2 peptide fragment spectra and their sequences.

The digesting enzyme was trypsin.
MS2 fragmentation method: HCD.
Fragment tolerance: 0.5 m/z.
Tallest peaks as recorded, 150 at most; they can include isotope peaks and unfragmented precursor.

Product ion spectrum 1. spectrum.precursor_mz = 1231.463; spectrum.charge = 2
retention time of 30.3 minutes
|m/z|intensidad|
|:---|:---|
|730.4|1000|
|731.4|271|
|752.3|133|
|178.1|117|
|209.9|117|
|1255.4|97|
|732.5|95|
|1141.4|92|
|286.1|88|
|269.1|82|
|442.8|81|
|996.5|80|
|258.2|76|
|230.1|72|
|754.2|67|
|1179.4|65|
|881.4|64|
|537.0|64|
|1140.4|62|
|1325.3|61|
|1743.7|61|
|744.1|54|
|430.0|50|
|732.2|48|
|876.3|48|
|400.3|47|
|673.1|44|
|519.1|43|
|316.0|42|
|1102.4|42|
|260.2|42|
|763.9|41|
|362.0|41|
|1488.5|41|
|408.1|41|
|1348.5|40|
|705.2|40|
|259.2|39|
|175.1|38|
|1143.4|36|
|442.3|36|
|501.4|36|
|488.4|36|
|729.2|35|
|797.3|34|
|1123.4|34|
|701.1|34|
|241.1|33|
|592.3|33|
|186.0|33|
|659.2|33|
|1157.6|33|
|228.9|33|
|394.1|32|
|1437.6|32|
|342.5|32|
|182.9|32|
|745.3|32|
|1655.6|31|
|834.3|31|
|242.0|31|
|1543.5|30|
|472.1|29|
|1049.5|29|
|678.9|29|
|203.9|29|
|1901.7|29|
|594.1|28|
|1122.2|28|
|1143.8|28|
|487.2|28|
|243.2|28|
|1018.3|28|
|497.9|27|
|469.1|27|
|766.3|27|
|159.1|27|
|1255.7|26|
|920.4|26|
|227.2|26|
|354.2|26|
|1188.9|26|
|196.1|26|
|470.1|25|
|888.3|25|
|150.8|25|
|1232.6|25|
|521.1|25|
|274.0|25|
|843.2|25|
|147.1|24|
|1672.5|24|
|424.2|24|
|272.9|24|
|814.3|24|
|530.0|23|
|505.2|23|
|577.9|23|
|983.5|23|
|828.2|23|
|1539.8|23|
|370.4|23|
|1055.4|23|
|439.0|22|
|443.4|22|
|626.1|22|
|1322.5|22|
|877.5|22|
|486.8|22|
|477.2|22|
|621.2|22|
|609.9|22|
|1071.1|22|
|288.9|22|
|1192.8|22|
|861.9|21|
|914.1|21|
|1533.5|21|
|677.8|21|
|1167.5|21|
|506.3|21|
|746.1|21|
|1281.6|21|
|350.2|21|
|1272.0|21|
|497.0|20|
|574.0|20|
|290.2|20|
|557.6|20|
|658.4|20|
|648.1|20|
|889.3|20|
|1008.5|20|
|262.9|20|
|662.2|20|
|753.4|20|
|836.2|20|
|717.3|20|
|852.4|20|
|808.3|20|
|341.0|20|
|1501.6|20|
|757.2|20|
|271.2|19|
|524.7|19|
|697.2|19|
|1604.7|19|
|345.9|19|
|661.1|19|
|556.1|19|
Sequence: WVC[+57.0215]DGTAEC[+57.0215]QDGSDESQETC[+57.0215]K
Reliability: 0.99
Calculated monoisotopic mass: 2460.9104 Da; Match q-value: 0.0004
Matched peaks: y1+ 147.1 | a2+ 258.2 | b2-NH3+ 269.1 | b2+ 286.1 | y3+ 408.1 | y4-H2O+ 519.1 | b6-H2O+ 701.1 | y6+ 752.3 | y6+ isotope 753.4 | y7+ 881.4 | y8+ 996.5 | y10-NH3+ 1123.4 | y10+ 1140.4 | y11+ 1255.4 | b11+ 1322.5 | y13+ 1543.5 | y14-NH3+ 1655.6 | y14+ 1672.5 | y15+ 1743.7 | y17+ 1901.7

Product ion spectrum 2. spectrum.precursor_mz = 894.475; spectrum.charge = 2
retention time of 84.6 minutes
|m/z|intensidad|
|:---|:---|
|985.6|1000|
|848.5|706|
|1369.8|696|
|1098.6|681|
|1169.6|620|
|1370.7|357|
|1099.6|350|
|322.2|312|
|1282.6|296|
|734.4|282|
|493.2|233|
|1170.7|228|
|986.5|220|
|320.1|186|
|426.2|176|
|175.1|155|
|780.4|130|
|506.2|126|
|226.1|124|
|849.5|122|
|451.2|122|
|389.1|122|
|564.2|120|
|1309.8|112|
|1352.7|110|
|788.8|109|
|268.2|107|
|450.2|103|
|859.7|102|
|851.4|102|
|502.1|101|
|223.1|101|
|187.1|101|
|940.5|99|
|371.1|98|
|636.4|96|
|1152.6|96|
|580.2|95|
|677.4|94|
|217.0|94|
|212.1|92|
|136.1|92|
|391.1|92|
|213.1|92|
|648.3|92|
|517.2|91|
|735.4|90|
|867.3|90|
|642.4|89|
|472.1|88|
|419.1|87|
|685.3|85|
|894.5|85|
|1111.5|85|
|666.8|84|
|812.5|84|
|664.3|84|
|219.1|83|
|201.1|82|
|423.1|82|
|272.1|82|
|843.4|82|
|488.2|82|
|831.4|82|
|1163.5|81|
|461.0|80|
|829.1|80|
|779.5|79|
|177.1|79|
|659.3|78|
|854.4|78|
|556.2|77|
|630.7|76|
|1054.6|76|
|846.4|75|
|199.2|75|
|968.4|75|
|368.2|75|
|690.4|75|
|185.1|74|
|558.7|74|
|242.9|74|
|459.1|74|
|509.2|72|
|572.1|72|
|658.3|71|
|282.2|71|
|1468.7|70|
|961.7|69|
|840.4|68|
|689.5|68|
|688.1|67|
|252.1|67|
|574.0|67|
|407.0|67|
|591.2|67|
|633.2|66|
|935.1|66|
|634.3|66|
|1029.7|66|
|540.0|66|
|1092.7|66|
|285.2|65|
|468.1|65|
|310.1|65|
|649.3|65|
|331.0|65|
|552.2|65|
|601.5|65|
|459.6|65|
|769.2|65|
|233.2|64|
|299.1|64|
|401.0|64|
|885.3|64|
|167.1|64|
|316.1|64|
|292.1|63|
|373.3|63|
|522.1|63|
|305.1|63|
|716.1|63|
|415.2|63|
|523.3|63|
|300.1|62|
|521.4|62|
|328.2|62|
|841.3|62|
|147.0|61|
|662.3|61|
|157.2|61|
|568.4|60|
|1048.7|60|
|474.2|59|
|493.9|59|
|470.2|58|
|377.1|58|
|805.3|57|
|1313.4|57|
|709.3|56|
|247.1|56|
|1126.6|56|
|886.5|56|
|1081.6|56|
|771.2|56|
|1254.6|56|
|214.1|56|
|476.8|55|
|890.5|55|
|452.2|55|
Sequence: GDFVSLALHNGLLEFR
Reliability: 0.99
Calculated monoisotopic mass: 1786.9366 Da; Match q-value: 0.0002
Matched peaks: y1+ 175.1 | a3+ 292.1 | b3+ 320.1 | y2+ 322.2 | a4+ 391.1 | b4+ 419.1 | y3+ 451.2 | b5-H2O+ 488.2 | y8++ 493.2 | b5+ 506.2 | y4+ 564.2 | a6+ 591.2 | a7+ 662.3 | y5+ 677.4 | y12++ 685.3 | b7+ 690.4 | y6+ 734.4 | y6+ isotope 735.4 | y7+ 848.5 | y7+ isotope 849.5 | b9+ 940.5 | y8-NH3+ 968.4 | y8+ 985.6 | y8+ isotope 986.5 | b10+ 1054.6 | y9-NH3+ 1081.6 | y9+ 1098.6 | y9+ isotope 1099.6 | b11+ 1111.5 | y10-NH3+ 1152.6 | y10+ 1169.6 | y10+ isotope 1170.7 | y11+ 1282.6 | y12-NH3+ 1352.7 | y12+ 1369.8 | y12+ isotope 1370.7 | y13+ 1468.7